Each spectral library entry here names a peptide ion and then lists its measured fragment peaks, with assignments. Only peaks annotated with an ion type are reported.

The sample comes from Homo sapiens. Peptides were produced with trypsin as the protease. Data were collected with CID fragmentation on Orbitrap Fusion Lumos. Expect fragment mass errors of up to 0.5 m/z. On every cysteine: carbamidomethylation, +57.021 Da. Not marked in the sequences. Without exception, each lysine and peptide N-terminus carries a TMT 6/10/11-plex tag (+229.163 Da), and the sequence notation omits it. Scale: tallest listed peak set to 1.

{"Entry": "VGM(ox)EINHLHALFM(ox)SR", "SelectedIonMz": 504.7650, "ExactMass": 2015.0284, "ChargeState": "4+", "mz": [386.2, 409.2, 426.5, 450.2, 496.2, 533.3, 556.3, 557.3, 621.7, 639.2, 662.3, 663.4, 669.4, 670.3, 674.7, 740.4], "y": [0.11, 0.13, 0.68, 0.81, 1.00, 0.14, 0.62, 0.30, 0.90, 0.69, 0.27, 0.11, 0.26, 0.12, 0.49, 0.08], "ion": ["b2", "y3", "b9+++", "b10+++", "y8++", "b3", "y4", "y4 13C", "y10++", "b9++", "b4", "b4 13C", "y5", "y5 13C", "b10++", "y6"]}
ID confidence: almost certain

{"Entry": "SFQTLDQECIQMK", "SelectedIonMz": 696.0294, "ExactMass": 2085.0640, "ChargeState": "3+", "mz": [318.2, 376.3, 377.3, 454.8, 461.4, 507.4, 508.4, 519.4, 525.4, 583.4, 589.9, 592.4, 617.4, 635.4, 636.4, 640.9, 669.9, 726.5, 748.5, 790.6, 806.5, 807.4, 856.0, 891.5, 908.6, 921.5, 1037.6, 1049.6, 1178.6, 1179.6, 1338.7, 1451.8], "y": [0.04, 0.65, 0.05, 0.05, 0.03, 0.54, 0.03, 0.03, 0.08, 0.05, 0.37, 0.10, 0.08, 0.61, 0.06, 0.06, 0.23, 0.32, 0.15, 0.29, 0.28, 0.03, 1.00, 0.02, 0.12, 0.11, 0.03, 0.09, 0.13, 0.02, 0.09, 0.07], "ion": ["y3++", "y1", "y1 13C", "y5++", "b6++", "y2", "y2 13C", "y6++", "b7++", "y7++", "b8++", "b3", "y3-H2O", "y3", "y3 13C", "y8++", "b9++", "b10++", "y4", "b11++", "b5", "b5 13C", "b12++", "y5-NH3", "y5", "b6", "y6", "b7", "b8", "b8 13C", "b9", "b10"]}
ID confidence: almost certain

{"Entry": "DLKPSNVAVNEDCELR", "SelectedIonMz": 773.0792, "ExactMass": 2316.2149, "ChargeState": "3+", "mz": [288.3, 345.3, 408.5, 458.2, 557.6, 577.3, 607.1, 642.7, 658.4, 692.2, 743.1, 749.3, 752.2, 813.8, 815.6, 821.4, 871.4, 935.5, 936.4, 951.4, 1034.5, 1105.5, 1106.6, 1204.5, 1502.8], "y": [0.20, 0.19, 0.34, 0.06, 0.62, 0.57, 0.90, 0.93, 0.08, 0.70, 0.14, 0.24, 0.15, 0.26, 0.12, 0.32, 1.00, 0.34, 0.23, 0.08, 0.19, 0.30, 0.23, 0.05, 0.12], "ion": ["y2", "b1", "b3++", "b2", "b6++", "y4", "b7++", "b8++", "y15+++", "b9++ or y5", "y13-H2O++", "b10++", "y13++", "b11++", "b3", "y6", "b12++", "y7", "y7 13C", "b13++", "y8", "y9", "y9 13C", "y10", "y13"]}
ID confidence: almost certain

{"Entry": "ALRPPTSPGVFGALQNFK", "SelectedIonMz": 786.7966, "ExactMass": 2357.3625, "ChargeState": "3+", "mz": [376.3, 476.9, 523.3, 524.3, 570.4, 603.6, 637.4, 638.5, 677.2, 704.2, 705.6, 741.2, 748.5, 749.4, 765.5, 766.5, 861.8, 878.5, 895.3, 918.5, 935.6, 936.5, 949.6, 952.7, 1006.6, 1153.7, 1154.7, 1205.8], "y": [0.17, 0.06, 0.18, 0.06, 0.10, 0.27, 0.39, 0.14, 0.36, 0.08, 0.41, 1.00, 0.24, 0.06, 0.36, 0.20, 0.49, 0.17, 0.14, 0.11, 0.09, 0.06, 0.05, 0.04, 0.16, 0.11, 0.06, 0.08], "ion": ["y1", "b7++", "y2", "y2 13C", "b3", "b10++", "y3", "y3 13C", "b11++", "y11++", "b12++", "b13++", "y4-NH3", "y4-NH3 13C", "y4", "y4 13C", "b15++", "y5", "y15++", "b16++", "b7-NH3", "b7-NH3 13C", "y6", "b7", "y7", "y8", "y8 13C", "b10"]}
ID confidence: almost certain

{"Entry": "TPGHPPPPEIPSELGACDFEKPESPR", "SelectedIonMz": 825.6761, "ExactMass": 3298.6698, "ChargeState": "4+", "mz": [311.8, 331.2, 472.0, 485.3, 585.3, 594.4, 609.7, 622.3, 623.3, 811.6, 1243.0], "y": [0.09, 0.10, 0.14, 0.09, 0.09, 0.22, 0.10, 1.00, 0.45, 0.13, 0.26], "ion": ["b4++", "b1", "y6++", "b3", "y5", "a4", "y8++", "b4", "b4 13C", "y12++", "y20++"]}
ID confidence: almost certain